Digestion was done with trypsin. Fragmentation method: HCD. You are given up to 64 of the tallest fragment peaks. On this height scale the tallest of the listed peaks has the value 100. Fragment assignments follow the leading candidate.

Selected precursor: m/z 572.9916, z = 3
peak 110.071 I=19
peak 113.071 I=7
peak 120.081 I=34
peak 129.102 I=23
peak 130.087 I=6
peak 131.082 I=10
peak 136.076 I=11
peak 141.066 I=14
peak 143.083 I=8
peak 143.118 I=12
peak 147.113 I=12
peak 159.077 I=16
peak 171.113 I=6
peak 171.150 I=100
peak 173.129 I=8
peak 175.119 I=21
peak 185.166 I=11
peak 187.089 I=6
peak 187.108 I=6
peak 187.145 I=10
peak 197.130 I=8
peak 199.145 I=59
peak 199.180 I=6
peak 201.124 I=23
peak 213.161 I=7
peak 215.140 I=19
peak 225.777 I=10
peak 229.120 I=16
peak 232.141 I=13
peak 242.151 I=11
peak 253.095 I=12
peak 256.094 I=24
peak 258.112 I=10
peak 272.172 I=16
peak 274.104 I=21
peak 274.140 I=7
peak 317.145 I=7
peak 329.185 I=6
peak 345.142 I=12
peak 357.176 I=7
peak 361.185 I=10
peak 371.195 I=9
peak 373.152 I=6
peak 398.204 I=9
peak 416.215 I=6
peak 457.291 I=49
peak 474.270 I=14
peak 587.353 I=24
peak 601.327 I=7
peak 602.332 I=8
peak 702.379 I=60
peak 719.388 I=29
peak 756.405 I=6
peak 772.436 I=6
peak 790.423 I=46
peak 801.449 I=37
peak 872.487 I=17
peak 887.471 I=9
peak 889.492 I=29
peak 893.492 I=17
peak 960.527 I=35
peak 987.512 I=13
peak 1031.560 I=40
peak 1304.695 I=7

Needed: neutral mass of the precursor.
A neutral mass of 1715.953 Da follows from (m/z − 1.00728) × 3.

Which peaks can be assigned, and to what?
175.119 y1 +R, 272.172 y2 +P, 457.291 y4 +GK, 719.388 y6 +FN(deam), 790.423 y7 +A, 889.492 y8 +V, 960.527 y9 +A, 1031.560 y10 +A, 1304.695 y13 +SSV, 199.145 b2 +VV, 171.150 a2, 143.083 int(AA), 143.118 int(VA-CO), 171.113 int(VA), 185.166 int(VL-CO), 187.108 int(SV), 187.145 int(LT-CO), 197.130 int(LT-H2O), 213.161 int(VL), 215.140 int(LT), 242.151 int(VAA), 274.140 int(SSV), 329.185 int(SVAA), 398.204 int(N(deam)GKP), 120.081 F immonium

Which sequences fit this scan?
VVLTSSVAAVAFN(deam)GKPR
Chance of being right: 98%

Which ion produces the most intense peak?
For m/z 171.150, the assignment is a2: the first 2 residues (VV), charge 1+, minus CO.

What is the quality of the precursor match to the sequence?
Calculated m/z: 572.9929; error: -2.4 ppm.

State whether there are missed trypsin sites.
There are none.